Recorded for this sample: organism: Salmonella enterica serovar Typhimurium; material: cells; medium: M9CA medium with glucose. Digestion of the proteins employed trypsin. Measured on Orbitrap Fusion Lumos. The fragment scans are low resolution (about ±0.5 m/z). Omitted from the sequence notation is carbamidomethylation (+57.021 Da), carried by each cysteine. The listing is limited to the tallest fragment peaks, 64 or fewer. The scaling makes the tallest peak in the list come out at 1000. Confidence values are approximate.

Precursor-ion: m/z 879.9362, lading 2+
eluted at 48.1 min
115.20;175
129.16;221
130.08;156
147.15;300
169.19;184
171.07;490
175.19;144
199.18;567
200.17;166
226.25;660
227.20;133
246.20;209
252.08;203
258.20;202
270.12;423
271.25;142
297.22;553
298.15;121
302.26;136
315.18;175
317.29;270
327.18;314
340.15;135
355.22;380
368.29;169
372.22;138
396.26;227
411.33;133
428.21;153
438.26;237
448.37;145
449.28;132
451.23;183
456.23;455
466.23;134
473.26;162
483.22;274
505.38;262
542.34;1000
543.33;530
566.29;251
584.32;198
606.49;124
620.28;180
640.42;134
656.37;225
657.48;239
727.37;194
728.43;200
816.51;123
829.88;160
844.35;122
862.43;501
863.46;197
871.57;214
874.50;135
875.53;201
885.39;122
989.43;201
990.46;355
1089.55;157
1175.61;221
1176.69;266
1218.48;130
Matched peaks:
  542.34 y_5
  199.18 b_2
  171.07 a_2
  456.23 b_5
  270.12 b_3
  327.18 b_4
  147.15 y_1
  317.29 y_3
  566.29 b_6-18
  438.26 b_5-18
  656.37 y_6
  129.16 y_1-18
  1175.61 y_11
  246.20 y_2
  252.08 b_3-18
  989.43 y_9
  584.32 b_6
  727.37 y_7
  428.21 a_5
  874.50 y_8
  885.39 b_9
Possible peptides:
- TPAGEQSVDFANPQAVK 99%
Precursor neutral mass: 1757.858 Da